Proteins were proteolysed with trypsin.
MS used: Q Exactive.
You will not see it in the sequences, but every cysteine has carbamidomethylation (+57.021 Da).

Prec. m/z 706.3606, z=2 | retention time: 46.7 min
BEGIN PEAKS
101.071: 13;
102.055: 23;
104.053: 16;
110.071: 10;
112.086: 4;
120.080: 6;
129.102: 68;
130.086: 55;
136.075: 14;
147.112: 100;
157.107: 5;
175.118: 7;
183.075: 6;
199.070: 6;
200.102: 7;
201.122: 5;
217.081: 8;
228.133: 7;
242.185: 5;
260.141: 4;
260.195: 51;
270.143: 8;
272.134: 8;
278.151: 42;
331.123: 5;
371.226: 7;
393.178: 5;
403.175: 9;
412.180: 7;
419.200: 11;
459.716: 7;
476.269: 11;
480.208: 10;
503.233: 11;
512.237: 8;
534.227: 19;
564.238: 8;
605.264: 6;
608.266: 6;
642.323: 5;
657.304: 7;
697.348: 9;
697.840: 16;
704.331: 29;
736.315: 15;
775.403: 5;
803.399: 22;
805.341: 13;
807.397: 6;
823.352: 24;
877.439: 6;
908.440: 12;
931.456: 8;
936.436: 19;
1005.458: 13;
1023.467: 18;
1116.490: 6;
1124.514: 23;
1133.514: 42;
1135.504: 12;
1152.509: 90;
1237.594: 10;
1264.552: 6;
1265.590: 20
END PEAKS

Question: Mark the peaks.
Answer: y1 +K at 147.11 | y2 +I at 260.20 | y4 +SE at 476.27 | b2 +RD at 272.13 | b4 +YE at 564.24 | b6 +TA at 736.32 | b7 +S at 823.35 | b7^2 at 412.18 | b8 +L at 936.44 | b9 +S at 1023.47 | b9^2 at 512.24 | b10 +E at 1152.51 | b11 +I at 1265.59 | y1-H2O at 129.10 | y1-NH3 at 130.09 | y2-H2O at 242.19 | y3-H2O at 371.23 | y11-H2O at 1237.59 | b7-H2O at 805.34 | b7-H2O^2 at 403.18 | b8-H2O^2 at 459.72 | b9-H2O at 1005.46 | b9-H2O^2 at 503.23 | a8 at 908.44 | a10 at 1124.51 | parent-H2O^2 at 697.35 | parent-NH3^2 at 697.84 | int. SE-H2O at 199.07 | int. SL at 201.12 | int. SE at 217.08 | immonium E at 102.06 | immonium R-NH3 at 112.09 | immonium Y at 136.08

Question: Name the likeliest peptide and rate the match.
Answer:
#1 RDYETASLSEIK (90%)
Likely interfering peptide: RFDDAVVQSDMK (2+), giving y2 at 278.15 | y3 at 393.18 | b3 at 419.20 | y4 at 480.21 | b4 at 534.23 | b5 at 605.26 | y5 at 608.27 | b6 at 704.33 | b7 at 803.40 | y8 at 877.44 | b8 at 931.46 | b10 at 1133.51 | b11 at 1264.55